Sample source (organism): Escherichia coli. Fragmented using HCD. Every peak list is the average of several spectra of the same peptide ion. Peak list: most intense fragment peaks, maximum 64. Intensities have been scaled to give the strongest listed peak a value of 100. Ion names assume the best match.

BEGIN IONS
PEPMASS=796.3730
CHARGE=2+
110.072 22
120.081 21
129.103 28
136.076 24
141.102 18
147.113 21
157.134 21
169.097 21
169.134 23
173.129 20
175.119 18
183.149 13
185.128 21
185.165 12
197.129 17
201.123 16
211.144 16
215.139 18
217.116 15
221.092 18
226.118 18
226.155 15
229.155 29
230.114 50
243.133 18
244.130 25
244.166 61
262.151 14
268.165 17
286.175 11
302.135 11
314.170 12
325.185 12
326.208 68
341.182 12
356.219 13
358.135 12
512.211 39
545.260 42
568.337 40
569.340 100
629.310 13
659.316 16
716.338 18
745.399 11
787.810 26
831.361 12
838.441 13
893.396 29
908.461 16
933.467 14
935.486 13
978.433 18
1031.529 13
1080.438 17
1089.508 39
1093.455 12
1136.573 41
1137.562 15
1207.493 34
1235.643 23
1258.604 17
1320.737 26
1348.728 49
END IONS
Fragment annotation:
- 1207.493: y10
- 136.076: Y immonium
- 157.134: a2
- 185.128: b2
- 120.081: F immonium
- 978.433: y8
- 716.338: y6
- 175.119: y1
- 268.165: b3-H2O
- 629.310: y5
- 1093.455: y9
- 831.361: y7
- 286.175: b3
Likeliest peptide: IATVNDFDSSFGYR
ID confidence: firm, 99%
Close rivals: n/a
Modified residues: none
Explained intensity: 16%
Cleavages seen: 9 of 13
Order not fixed by the main ion series: I1-A2, S10-Y13